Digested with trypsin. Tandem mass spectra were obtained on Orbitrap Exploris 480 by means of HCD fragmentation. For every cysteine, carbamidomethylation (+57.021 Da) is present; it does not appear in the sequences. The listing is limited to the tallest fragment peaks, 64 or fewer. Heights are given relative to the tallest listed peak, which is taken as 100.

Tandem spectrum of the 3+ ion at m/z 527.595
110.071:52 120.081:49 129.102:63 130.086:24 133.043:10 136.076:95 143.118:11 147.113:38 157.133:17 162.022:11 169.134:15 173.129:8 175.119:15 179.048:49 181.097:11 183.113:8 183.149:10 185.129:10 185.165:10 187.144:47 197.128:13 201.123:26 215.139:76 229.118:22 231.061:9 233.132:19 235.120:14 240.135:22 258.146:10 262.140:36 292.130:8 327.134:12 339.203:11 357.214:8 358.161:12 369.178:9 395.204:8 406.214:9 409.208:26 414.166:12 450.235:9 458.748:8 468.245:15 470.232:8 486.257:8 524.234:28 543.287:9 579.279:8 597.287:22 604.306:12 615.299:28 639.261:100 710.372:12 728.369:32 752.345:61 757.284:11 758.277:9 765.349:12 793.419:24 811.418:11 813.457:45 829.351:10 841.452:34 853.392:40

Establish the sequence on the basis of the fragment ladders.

Precursor m/z = 527.595, charge = 3+, neutral mass = 1579.763 Da.

y series, C-terminal residue first, counted from water plus a proton (19.018):
y1 147.113: +128.095 = K
y2 262.140: +115.027 = D
y3 409.208: +147.068 = F
y4 524.234: +115.026 = D
y5 639.261: +115.027 = D
y6 752.345: +113.084 = L/I
y7 853.392: +101.047 = T
Beyond the last y ion, up to the whole peptide (MH+): 727.38 = an unresolved gap

b-ion series, N-terminus onward, starting at 1.007 (a proton):
b2 258.146: +257.139 = perhaps E + K, or R + T (order unknown)
b3 357.214: +99.068 = V
b4 486.257: +129.043 = E
b5 615.299: +129.042 = E

The complement of y 853.392 lies 113.09 from b 615.299: L/I

Reading, N- to C-terminus: <gap 257.139>VEELTLDDFDK (unresolved stretches are given as masses). L stands for leucine or isoleucine, which have the same mass.

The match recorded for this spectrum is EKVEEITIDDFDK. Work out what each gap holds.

EK accounts for the 257.139 gap (calc. 257.138).
The whole peptide comes to 1579.762 Da, against 1579.763 measured.

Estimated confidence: near certain
Identified fragments:
- 120.081: imm. F
- 129.102: y1-H2O
- 130.086: y1-NH3
- 147.113: y1
- 187.144: internal IT-CO
- 197.128: internal IT-H2O
- 201.123: internal VE-CO
- 215.139: internal IT
- 229.118: internal VE
- 231.061: internal DD
- 235.120: b4-NH3^2
- 240.135: b2-H2O
- 258.146: b2
- 262.140: y2
- 339.203: b3-H2O
- 357.214: b3
- 358.161: internal VEE
- 406.214: b7-H2O^2
- 409.208: y3
- 468.245: b4-H2O
- 486.257: b4
- 524.234: y4
- 597.287: b5-H2O
- 615.299: b5
- 639.261: y5
- 710.372: b6-H2O
- 752.345: y6
- 811.418: b7-H2O
- 853.392: y7